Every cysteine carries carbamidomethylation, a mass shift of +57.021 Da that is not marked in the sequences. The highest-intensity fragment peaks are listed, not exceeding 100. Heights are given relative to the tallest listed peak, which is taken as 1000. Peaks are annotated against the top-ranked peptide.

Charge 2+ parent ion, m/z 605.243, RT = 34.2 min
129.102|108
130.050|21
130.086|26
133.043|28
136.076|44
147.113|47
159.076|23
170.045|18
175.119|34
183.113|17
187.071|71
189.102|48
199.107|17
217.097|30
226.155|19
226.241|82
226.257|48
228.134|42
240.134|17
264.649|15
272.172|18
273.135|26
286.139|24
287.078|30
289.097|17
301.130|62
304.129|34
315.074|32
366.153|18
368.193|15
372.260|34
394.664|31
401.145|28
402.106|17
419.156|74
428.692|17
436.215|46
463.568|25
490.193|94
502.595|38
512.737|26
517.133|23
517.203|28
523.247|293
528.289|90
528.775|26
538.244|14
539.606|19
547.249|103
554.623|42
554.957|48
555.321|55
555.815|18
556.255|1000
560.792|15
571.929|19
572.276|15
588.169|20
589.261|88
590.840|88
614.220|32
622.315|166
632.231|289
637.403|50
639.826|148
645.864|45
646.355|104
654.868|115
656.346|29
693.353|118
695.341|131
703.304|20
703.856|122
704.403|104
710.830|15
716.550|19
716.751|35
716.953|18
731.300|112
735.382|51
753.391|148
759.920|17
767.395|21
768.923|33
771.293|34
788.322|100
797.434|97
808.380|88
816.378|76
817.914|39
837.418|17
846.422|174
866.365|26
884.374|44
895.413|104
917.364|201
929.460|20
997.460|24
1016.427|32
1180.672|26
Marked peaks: 175.119 (y1), 217.097 (b2-98), 286.139 (DAV internal), 287.078 (a2), 304.129 (b3-98), 315.074 (b2), 402.106 (b3), 419.156 (b4-98), 436.215 (y4), 490.193 (b5-98), 512.737 (y10-18^2), 517.133 (b4), 523.247 (y5), 556.255 (precursor-98^2), 588.169 (b5), 589.261 (b6-98), 622.315 (y6), 693.353 (y7), 808.380 (y8), 895.413 (y9)
Putative IDs:
1. S(+79.97)FSDAVSSSSR, 99%
Formula: C45H73N14O23P
Monoisotopic mass: 1208.4711 Da
Order not fixed by the main ion series: S1-F2

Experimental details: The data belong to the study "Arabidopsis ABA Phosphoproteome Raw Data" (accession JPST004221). The material is from Arabidopsis thaliana. The sample: strain: Col-0; genotype: wild type; material: shoot; treatment: abscisic acid (ABA); dose: 50 µM; time: 90 min; extract: phosphopeptide enrichment (HAMMOC). Cleavage enzyme: trypsin. Acquired on Q Exactive with HCD.